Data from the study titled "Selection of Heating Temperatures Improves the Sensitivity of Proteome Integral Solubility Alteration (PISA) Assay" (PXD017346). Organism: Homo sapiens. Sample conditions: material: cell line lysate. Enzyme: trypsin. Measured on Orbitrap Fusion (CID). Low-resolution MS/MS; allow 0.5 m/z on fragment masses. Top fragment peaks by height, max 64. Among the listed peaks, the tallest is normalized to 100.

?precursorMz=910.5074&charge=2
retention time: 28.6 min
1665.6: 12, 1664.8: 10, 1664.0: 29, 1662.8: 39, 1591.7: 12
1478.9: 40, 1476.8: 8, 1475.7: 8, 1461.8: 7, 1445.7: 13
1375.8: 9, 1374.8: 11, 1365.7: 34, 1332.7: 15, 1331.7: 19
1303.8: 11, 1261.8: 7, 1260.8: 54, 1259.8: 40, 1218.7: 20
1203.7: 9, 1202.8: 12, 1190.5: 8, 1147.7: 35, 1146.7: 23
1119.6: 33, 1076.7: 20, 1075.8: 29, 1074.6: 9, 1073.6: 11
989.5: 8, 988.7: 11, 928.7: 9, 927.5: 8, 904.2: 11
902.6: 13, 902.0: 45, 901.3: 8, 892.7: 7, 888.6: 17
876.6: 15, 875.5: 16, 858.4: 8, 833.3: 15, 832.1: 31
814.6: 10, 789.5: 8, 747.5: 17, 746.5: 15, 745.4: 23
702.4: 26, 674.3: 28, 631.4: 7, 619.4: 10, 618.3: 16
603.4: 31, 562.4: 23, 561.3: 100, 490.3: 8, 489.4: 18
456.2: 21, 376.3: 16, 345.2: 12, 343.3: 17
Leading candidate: (tmt)-DTDIASLQEELK(tmt) 99%
Modified residues: a TMT 6/10/11-plex tag on the N-terminus and a TMT 6/10/11-plex tag on K12
Formula: C73[13C]8H136N16[15N]2O28
Error: +1.2 ppm
Intensity explained: 43%
Backbone bonds with an ion: 11 of 11
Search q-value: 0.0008
From protein: Sarcolemmal membrane-associated protein (SLMAP, Q14BN4)
Residues: 599-610
Precursor neutral mass: 1819.000 Da
Residues whose order the peaks leave open: none
Peaks accounted for:
376.3	y1
489.4	y2
618.3	y3
747.5	y4
875.5	y5
988.7	y6
1075.8	y7
1146.7	y8
1259.8	y9
1374.8	y10
1475.7	y11
345.2	b1
561.3	b3
674.3	b4
745.4	b5
1073.6	b8
1202.8	b9
1331.7	b10
858.4	y5-NH3
927.5	b7-H2O
490.3	y2+i
562.4	b3+i
989.5	y6+i
1076.7	y7+i
1203.7	b9+i
1332.7	b10+i
1375.8	y10+i
1476.8	y11+i